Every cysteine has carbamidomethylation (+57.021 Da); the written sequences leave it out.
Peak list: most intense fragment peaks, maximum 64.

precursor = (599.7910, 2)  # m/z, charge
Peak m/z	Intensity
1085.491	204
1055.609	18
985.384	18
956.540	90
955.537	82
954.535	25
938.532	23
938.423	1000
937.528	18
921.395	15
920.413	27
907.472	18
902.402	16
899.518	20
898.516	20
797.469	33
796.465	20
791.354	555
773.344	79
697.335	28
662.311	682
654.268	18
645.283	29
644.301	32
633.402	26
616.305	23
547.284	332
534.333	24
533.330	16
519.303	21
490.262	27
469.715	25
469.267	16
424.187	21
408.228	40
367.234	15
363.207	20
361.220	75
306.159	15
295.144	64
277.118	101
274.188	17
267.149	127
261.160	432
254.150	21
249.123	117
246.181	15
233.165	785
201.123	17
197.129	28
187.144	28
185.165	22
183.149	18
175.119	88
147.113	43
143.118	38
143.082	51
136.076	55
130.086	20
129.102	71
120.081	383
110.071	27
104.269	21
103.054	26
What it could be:
#1 IFFEN(+0.98)GESVR - 99%
Modified residues: deamidation on N5; Molecular formula: C54H79N13O18; Calculated monoisotopic mass: 1197.5666 Da; Precursor error: +0.7 ppm; Intensity explained: 82%; Bond coverage: 9 of 9; Measured neutral mass: 1197.567 Da
Labelled peaks: imm. F at 120.081, y1 at 175.119, a2 at 233.165, int. FE-CO at 249.123, b2 at 261.160, int. FF-CO at 267.149, y2 at 274.188, int. FE at 277.118, int. FF at 295.144, y3 at 361.220, b3 at 408.228, int. FFE at 424.187, y8 2+ at 469.715, y4 at 490.262, y5 at 547.284, y6-H2O at 644.301, y6-NH3 at 645.283, y6 at 662.311, y7-H2O at 773.344, y7 at 791.354, y8-H2O at 920.413, y8-NH3 at 921.395, y8 at 938.423, y9 at 1085.491

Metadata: Species listed for the study: Sulfurospirillum multivorans and Sulfurospirillum cavolei NBRC 109482. The sample was digested using trypsin. Setup: Orbitrap Fusion, HCD.